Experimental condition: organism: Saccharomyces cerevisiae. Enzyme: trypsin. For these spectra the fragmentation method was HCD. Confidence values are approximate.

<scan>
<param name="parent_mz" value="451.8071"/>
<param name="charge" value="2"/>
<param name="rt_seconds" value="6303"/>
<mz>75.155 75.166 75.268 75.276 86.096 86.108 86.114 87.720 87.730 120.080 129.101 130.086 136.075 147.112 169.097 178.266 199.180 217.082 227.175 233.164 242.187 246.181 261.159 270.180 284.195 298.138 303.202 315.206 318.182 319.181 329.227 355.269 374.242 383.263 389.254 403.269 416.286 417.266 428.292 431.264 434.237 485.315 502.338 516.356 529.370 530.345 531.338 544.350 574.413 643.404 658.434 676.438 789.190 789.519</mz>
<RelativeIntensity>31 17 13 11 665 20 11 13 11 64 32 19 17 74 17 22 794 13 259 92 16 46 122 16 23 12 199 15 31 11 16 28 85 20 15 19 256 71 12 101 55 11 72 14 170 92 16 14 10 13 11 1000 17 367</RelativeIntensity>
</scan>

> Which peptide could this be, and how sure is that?
- ILFLLGVK [0.99]

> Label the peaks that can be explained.
L/I immonium 86.10, F immonium 120.08, y1-H2O 129.10, y1-NH3 130.09, y1 147.11, a2 199.18, b2 227.18, int LF-CO 233.16, y2 246.18, int LF 261.16, int LGV 270.18, int LLG 284.20, y3 303.20, b3 374.24, int LLGV 383.26, y4 416.29, int FLLG 431.26, y5 529.37, y6 676.44, y7 789.52

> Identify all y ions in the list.
y1, y2, y3, y4, y5, y6 and y7.

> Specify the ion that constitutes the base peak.
That's y6 at m/z 676.438, in other words the last 6 residues (FLLGVK), charge 1+.

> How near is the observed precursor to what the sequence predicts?
The error is -0.5 ppm relative to the theoretical m/z of 451.8073.